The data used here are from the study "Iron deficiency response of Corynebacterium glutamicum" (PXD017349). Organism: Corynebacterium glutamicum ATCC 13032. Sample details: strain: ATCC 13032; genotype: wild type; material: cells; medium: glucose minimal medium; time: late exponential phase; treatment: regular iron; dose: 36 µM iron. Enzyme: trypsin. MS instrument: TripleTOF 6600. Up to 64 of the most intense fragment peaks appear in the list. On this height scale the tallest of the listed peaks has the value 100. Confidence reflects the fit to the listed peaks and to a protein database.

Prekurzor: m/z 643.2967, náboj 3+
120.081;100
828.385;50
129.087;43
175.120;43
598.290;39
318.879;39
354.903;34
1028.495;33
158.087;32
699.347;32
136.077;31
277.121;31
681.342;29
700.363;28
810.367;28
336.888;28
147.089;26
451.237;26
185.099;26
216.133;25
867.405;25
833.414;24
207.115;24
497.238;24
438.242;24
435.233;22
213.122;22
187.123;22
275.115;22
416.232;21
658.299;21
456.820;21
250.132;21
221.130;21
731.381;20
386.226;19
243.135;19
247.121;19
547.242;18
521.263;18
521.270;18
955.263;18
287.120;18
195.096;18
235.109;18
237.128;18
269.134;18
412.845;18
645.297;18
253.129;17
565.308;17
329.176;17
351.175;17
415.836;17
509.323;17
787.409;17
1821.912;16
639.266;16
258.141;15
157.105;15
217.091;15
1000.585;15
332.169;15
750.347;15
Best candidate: SSFTYAGADSIETFFER - good, 90%
PTMs: none | Theoretical neutral mass: 1926.8636 Da | Intensity explained: 27% | Bond coverage: 6 of 16 | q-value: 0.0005 | Protein match: GMP reductase (guaB1, Q8NM99) | Protein positions: 441-457 | Order not fixed by the main ion series: S1-D9, S10-I11, F15-E16
Peaks accounted for: imm. F (120.081) | y6 (828.385) | y1 (175.120) | y4 (598.290) | y8 (1028.495) | y5 (699.347) | imm. Y (136.077) | y5-H2O (681.342) | y6-H2O (810.367) | y3 (451.237) | b6-H2O (639.266)